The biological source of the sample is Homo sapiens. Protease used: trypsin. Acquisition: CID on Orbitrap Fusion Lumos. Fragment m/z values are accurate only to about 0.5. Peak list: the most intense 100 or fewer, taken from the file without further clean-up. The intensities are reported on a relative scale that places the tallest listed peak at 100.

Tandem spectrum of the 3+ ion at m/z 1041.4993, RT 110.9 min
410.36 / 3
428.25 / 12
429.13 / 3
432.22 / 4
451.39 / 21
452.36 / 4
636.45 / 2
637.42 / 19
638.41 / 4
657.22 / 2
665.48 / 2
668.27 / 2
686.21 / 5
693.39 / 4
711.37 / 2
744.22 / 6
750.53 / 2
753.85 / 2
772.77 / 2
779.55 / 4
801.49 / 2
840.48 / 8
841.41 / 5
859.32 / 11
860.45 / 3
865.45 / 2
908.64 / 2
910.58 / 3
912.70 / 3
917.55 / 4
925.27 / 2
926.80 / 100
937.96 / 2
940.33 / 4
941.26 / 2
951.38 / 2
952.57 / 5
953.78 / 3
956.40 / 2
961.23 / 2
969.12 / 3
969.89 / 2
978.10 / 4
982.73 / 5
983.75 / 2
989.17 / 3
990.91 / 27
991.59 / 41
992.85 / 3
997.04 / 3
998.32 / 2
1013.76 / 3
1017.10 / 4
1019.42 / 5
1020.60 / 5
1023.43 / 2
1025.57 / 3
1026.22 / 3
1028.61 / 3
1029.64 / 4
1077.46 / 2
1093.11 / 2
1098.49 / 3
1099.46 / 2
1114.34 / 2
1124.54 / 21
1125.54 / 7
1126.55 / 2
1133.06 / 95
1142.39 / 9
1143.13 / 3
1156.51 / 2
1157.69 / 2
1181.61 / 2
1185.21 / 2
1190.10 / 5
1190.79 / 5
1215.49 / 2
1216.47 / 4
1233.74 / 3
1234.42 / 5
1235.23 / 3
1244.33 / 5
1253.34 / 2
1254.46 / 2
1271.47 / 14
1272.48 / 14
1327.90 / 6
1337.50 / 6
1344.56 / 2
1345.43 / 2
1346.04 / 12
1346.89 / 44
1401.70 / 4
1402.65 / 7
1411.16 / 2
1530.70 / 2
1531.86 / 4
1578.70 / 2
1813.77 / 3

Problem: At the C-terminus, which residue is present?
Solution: Lysine (K).

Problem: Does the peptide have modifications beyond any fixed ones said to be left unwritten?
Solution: Yes. To report: acetylation on the N-terminus and a TMTpro tag on K24.

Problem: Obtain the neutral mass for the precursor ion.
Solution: 3121.476 Da, which is the difference m/z − 1.00728 multiplied by 3.

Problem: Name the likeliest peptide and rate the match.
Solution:
1) [Acetyl]-MEEPQSDPSVEPPLSQETFSDLWK[TMTpro] - almost certain

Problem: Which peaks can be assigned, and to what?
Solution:
451.39	y1
637.42	y2
750.53	y3
865.45	y4
952.57	y5
926.80	y13++
990.91	y14++
1133.06	y17++
1190.10	y18++
1233.74	y19++
1346.04	y21++
432.22	b3
657.22	b5
744.22	b6
859.32	b7
956.40	b8
1142.39	b10
1271.47	b11
1578.70	b14
1124.54	b10-H2O
1254.46	b11-NH3
452.36	y1 13C
638.41	y2 13C
860.45	b7 13C
1272.48	b11 13C

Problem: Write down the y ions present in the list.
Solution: y1, y2, y3, y4, y5, y13, y14, y17, y18, y19 and y21.

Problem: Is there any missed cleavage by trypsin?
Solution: None.